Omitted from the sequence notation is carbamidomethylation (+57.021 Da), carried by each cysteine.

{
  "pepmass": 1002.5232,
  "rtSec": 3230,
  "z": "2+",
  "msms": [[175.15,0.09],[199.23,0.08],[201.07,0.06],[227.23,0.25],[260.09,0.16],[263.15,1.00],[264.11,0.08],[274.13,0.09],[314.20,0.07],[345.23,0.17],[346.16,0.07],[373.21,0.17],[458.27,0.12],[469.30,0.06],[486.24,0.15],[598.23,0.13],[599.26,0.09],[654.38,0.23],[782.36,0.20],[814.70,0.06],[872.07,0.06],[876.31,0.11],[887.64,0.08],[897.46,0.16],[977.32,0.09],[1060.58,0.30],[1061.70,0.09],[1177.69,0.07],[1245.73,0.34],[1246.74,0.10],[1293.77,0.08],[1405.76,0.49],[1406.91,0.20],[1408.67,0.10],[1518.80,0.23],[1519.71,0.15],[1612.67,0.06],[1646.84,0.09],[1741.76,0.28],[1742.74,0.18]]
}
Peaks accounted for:
ion	m/z
y1	175.15
a2	199.23
b2	227.23
y2	274.13
y3	345.23
y4	458.27
b4-NH3	469.30
b4	486.24
y6	654.38
y7	782.36
y8	897.46
y9	1060.58
y9 M+1	1061.70
y11	1245.73
y11 M+1	1246.74
y12	1405.76
y12 M+1	1406.91
y13	1518.80
y13 M+1	1519.71
y14	1646.84
ID: ILMQLCGQYDQPVLAVR [0.99]
Modified residues: only the fixed ones
Calculated mass: 2003.0332 Da
Precursor error: -0.7 ppm
Intensity explained: 54%
Backbone bonds with an ion: 13 of 16
Source protein: C-myc promoter-binding protein (DENND4A, Q7Z401)
Position in protein: 815-831
Species: Homo sapiens
Observed mass: 2003.032 Da
Residues whose order the peaks leave open: G7-Q8, P12-V13

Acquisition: Species in the dataset: Homo sapiens and Human coronavirus OC43. Proteins were proteolysed with trypsin. Instrument = Orbitrap Fusion Lumos; fragmentation = HCD. Low-resolution MS/MS; allow 0.5 m/z on fragment masses.